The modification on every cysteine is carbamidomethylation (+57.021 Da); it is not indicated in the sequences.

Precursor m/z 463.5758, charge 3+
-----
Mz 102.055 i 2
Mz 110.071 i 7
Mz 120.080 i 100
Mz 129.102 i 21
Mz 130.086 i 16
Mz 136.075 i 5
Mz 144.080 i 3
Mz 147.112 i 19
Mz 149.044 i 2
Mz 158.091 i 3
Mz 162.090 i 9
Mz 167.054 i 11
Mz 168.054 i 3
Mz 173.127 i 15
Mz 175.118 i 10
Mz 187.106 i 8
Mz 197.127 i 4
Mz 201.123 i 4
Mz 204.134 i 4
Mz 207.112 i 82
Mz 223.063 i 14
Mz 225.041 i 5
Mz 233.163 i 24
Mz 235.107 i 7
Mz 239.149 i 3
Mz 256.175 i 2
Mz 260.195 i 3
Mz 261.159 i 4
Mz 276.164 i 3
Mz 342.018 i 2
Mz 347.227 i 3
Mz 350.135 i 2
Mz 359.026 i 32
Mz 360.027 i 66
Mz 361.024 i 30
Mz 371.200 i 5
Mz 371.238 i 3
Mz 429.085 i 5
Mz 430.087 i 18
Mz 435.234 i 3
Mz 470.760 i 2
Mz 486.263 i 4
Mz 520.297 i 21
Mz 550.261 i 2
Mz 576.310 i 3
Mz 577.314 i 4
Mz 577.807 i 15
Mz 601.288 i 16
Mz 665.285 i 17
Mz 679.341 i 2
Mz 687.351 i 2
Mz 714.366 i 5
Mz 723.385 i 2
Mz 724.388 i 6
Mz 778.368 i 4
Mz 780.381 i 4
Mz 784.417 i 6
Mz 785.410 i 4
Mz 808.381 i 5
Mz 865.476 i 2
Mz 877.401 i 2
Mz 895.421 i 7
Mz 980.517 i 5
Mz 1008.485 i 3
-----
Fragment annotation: 147.112 y1, 260.195 y2, 347.227 y3, 784.417 y8, 470.760 y9^2+, 520.297 y10^2+, 577.807 y11^2+, 235.107 b2, 350.135 b3, 129.102 y1-H2O, 130.086 y1-NH3, 207.112 a2, 371.200 int DVR, 102.055 imm E, 120.080 imm F
Proposed peptide: SFDVRPPGGESLK
Confidence in the match: 99%
Modifications: none; Molecular formula: C61H97N17O20; Calculated monoisotopic mass: 1387.7096 Da; Precursor error: -2.9 ppm; Cleavages seen: 7 of 12; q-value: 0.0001; Protein: 2,3-bisphosphoglycerate-dependent phosphoglycerate mutase (gpmA, A0A0K2G771); Protein positions: 114-126; Precursor neutral mass: 1387.706 Da; Stretches of unproven order: S1-F2, P6-E10

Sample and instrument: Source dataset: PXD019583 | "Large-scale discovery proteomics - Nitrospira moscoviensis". The specimen is from Nitrospira moscoviensis. The protein sample was treated with trypsin for digestion. Acquired on Q Exactive.